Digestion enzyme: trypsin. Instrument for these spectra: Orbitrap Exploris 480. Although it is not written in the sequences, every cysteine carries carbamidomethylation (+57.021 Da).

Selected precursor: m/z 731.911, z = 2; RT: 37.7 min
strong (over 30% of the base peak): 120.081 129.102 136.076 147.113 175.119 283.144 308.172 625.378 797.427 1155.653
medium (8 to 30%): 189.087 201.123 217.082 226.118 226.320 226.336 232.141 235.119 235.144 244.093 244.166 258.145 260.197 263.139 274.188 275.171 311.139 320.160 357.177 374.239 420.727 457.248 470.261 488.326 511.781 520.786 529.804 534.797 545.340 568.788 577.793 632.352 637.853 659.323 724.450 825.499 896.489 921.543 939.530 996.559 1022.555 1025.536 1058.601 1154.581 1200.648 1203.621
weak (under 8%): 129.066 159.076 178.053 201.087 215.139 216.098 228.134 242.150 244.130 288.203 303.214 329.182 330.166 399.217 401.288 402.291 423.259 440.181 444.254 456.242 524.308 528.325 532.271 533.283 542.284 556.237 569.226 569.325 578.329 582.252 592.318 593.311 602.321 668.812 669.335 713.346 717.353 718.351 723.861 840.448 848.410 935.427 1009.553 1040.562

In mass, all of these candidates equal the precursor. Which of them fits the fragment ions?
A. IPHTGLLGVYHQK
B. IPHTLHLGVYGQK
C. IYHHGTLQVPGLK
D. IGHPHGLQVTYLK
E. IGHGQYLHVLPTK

IGHPHGLQVTYLK (D). b and y ions matched: 2 for A, 2 for B, 4 for C, 18 for D and 4 for E.

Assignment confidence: 99%
Fragment matches:
ion	m/z
y1-H2O	129.102
imm. Y	136.076
y1	147.113
y2	260.197
b3	308.172
int QVT	329.182
b8++	420.727
y3	423.259
b9++	470.261
b10-H2O++	511.781
b10++	520.786
y4	524.308
y9++	529.804
int PHGLQ	533.283
b5	542.284
y10-H2O++	569.325
y10++	578.329
b11-H2O++	593.311
b11++	602.321
int PHGLQV	632.352
y11-H2O++	637.853
b8	840.448
y8	921.543
b10-H2O	1022.555
b10	1040.562
y9	1058.601
y10	1155.653
b11	1203.621
Probably mixed in: FYEEVHDLERK [z=2] - y2 303.214, b2 311.139, b3 440.181, y4 545.340, b4 569.226, y6 797.427, y7 896.489, y8 1025.536, y9 1154.581